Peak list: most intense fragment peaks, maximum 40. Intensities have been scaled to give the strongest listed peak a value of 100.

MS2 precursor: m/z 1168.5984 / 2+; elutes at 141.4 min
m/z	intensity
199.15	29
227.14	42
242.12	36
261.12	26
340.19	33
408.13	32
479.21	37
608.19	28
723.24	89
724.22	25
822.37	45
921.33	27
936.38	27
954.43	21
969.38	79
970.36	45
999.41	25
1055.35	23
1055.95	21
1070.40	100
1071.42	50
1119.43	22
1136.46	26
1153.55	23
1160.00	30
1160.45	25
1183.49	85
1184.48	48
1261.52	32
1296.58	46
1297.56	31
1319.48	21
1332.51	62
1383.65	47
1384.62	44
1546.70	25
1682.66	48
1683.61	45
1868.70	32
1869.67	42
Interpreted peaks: y_2 (261.12), y_3 (408.13), y_4 (479.21), y_5 (608.19), y_6 (723.24), y_7 (822.37), y_8 (969.38), y_9 (1070.40), y_10 (1183.49), y_11 (1296.58), y_12 (1383.65), y_15 (1682.66), y_17 (1868.70), y_18++ (999.41), y_19++ (1055.35), b_2 (227.14), b_3 (340.19), b_11 (1153.55), b_9-NH3 (936.38), b_11-NH3 (1136.46), a_2 (199.15), prec-NH3++ (1160.45), y_6 M+1 (724.22), y_8 M+1 (970.36), y_9 M+1 (1071.42), y_10 M+1 (1184.48), y_11 M+1 (1297.56), y_12 M+1 (1384.62), y_15 M+1 (1683.61), y_17 M+1 (1869.67)
Putative peptide: LLLQGEGNQSLLTFVDEAM(ox)NK
Estimated probability: 0.99
PTMs: oxidation on M19 | Monoisotopic mass: 2335.1730 Da | Matched intensity: 81% | Cleavages seen: 15 of 20 | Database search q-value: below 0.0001 | Protein: DNA-dependent protein kinase catalytic subunit (Prkdc, P97313) | Organism: Mus musculus | Measured neutral mass: 2335.182 Da

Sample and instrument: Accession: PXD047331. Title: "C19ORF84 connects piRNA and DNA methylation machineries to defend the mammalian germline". The biological source of the sample is Mus musculus. Protease for the digest: trypsin. Spectra were recorded on Orbitrap Fusion Lumos using HCD fragmentation. Expect fragment mass errors of up to 0.5 m/z.